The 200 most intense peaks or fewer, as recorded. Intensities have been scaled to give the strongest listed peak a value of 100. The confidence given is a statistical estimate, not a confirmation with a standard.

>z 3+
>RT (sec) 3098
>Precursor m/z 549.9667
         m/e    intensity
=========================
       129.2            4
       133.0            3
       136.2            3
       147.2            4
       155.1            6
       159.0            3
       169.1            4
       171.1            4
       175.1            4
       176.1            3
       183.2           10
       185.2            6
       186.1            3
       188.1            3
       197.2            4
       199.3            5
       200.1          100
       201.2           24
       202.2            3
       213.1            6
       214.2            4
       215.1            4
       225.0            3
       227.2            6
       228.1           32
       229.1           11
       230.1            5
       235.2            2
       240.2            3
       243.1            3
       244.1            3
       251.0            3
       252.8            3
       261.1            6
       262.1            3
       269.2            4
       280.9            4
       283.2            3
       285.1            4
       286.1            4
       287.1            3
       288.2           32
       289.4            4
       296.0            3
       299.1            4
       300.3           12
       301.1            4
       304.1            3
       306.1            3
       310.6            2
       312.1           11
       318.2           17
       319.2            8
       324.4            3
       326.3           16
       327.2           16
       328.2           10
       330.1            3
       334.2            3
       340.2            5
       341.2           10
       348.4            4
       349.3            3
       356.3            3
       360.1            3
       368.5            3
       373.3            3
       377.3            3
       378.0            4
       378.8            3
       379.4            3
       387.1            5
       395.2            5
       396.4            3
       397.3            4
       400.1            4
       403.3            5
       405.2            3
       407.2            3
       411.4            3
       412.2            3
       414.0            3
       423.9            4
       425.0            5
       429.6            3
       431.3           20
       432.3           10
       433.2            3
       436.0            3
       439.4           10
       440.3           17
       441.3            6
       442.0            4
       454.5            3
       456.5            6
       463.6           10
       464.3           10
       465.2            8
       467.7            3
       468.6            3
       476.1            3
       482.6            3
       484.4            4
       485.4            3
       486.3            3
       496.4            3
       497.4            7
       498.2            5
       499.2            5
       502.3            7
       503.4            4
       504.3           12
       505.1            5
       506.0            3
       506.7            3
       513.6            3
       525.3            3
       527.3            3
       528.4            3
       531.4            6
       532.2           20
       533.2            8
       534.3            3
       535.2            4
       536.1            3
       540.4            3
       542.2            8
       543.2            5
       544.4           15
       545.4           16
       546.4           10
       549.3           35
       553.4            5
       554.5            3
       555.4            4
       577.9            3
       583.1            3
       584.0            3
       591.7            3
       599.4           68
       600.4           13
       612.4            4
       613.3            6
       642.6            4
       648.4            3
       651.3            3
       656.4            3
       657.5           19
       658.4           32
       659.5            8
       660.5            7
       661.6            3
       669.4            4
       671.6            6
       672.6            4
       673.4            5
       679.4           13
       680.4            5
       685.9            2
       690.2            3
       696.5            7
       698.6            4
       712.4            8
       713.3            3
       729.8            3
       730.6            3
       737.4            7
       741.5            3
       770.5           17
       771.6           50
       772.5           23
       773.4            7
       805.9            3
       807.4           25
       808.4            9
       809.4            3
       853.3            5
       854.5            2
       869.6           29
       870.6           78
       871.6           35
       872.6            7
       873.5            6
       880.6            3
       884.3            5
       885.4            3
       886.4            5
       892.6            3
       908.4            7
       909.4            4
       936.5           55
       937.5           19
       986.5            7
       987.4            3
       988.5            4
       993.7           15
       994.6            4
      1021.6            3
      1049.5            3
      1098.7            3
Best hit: (pyro)-QLVAHFQEIPVDLR (very high, 99%)
Modified residues: cyclisation to pyroglutamate on the N-terminus | Molecular formula: C76H118N20O21 | Calculated mass: 1646.8780 Da | Precursor mass error: +0.1 ppm | Bonds covered: 8 of 13 | Stretches of unproven order: Q1-H5, V11-D12
Annotated peaks: y1 +R 175.1, y2 +L 288.2, y4 +VD 502.3, y5 +P 599.4, y5^2+ 300.3, b5 532.2, b6 +F 679.4, b7 +Q 807.4, b8 +E 936.5, b9 +I 1049.5, a5 504.3, b5 M+1 533.2, y5 M+1 600.4, b6 M+1 680.4, b7 M+1 808.4, b8 M+1 937.5

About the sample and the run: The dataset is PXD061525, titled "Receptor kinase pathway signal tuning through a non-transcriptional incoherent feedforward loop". In terms of species, the sample is from Arabidopsis thaliana. Sample details: treatment: CLE45 peptide; material: roots; dose: 20 nM; time: 3 h treatment; extract: anti-GFP immunoprecipitate, gel lane 15-250 kDa. Proteolysis: trypsin. Instrument = Orbitrap Fusion. Fragment masses are of low resolution, good to about 0.5 m/z.